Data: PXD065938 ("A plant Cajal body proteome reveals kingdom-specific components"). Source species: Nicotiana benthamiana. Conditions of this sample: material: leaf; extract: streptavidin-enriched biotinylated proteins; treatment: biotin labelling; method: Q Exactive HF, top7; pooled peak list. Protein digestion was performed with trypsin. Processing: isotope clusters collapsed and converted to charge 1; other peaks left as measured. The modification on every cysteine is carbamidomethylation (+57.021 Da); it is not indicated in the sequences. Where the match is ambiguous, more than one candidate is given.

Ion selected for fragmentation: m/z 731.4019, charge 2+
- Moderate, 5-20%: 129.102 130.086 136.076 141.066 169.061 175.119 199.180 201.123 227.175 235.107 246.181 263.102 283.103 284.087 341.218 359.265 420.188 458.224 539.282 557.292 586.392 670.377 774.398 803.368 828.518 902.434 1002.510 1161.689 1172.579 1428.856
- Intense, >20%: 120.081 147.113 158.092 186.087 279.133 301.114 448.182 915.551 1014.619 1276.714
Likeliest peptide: NADFVSLEQVIVK
P(correct): 99%
Chemical formula: C66H108N16O21 | Calculated monoisotopic mass: 1460.7875 Da | Bond coverage: 9 of 12 | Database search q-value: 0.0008 | Measured neutral mass: 1460.789 Da
Fragment ions:
186.087	b2
915.551	y8
301.114	b3
158.092	a2
1014.619	y9
120.081	F immonium
448.182	b4
147.113	y1
1276.714	y11
341.218	int QVI
1161.689	y10
169.061	b2-NH3
828.518	y7
359.265	y3
246.181	y2
284.087	b3-NH3
129.102	y1-H2O
263.102	int DF
586.392	y5
420.188	a4
283.103	b3-H2O
458.224	int SLEQ
130.086	y1-NH3
201.123	int SL
235.107	int DF-CO